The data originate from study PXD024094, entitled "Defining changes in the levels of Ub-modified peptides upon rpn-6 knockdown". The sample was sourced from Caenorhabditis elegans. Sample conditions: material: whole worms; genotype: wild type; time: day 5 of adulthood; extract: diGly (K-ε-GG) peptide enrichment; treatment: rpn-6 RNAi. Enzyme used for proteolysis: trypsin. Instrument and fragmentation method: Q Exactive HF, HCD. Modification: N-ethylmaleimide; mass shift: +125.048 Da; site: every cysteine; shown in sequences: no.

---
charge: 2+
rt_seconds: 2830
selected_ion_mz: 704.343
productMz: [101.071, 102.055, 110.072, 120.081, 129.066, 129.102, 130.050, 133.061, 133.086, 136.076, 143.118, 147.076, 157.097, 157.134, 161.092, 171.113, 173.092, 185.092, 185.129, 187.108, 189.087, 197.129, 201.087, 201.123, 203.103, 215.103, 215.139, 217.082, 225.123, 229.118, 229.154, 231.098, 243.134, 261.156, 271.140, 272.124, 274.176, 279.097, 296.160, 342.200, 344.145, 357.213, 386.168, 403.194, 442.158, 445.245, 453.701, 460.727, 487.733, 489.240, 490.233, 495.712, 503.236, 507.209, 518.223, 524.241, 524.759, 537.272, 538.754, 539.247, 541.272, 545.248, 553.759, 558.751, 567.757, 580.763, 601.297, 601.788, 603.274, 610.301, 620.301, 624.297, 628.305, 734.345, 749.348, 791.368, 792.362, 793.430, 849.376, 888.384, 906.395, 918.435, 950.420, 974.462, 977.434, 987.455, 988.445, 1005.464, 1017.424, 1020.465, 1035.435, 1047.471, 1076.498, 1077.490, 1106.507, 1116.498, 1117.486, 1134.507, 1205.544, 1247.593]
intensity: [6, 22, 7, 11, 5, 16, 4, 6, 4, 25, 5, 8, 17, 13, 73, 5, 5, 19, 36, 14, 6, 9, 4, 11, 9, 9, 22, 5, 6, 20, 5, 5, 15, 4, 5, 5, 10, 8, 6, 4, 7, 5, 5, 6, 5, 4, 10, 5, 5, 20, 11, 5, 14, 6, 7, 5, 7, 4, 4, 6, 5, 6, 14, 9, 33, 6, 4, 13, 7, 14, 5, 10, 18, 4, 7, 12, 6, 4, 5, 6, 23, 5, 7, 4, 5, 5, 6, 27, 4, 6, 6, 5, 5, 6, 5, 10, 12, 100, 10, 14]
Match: SPSNK(+114.04)YDVEIAA, 0.99
Formula: C60H94N16O23 | Theoretical neutral mass: 1406.6678 Da | Explained intensity: 63% | Bond coverage: 9 of 11 | Measured neutral mass: 1406.671 Da | Residues whose order the peaks leave open: S1-P2
Peak labels: 102.055: E immonium; 136.076: Y immonium; 157.097: a2; 157.134: internal-IA-CO; 161.092: y2; 185.092: b2; 185.129: internal-IA; 187.108: internal-DV-CO; 201.123: internal-VE-CO; 215.103: internal-DV; 215.139: internal-EI-CO; 225.123: internal-EI-H2O; 229.118: internal-VE; 243.134: internal-EI; 272.124: b3; 274.176: y3; 279.097: internal-YD; 342.200: internal-VEI; 344.145: internal-DVE; 386.168: b4; 453.701: b7++; 503.236: b8++; 507.209: internal-YDVE; 541.272: internal-PSNK(+114.04); 558.751: b9-H2O++; 567.757: b9++; 620.301: internal-K(+114.04)YDV; 624.297: b10++; 628.305: b5; 791.368: b6; 888.384: b7-H2O; 906.395: b7; 987.455: b8-H2O; 988.445: b8-NH3; 1005.464: b8; 1106.507: a9; 1116.498: b9-H2O; 1117.486: b9-NH3; 1134.507: b9; 1247.593: b10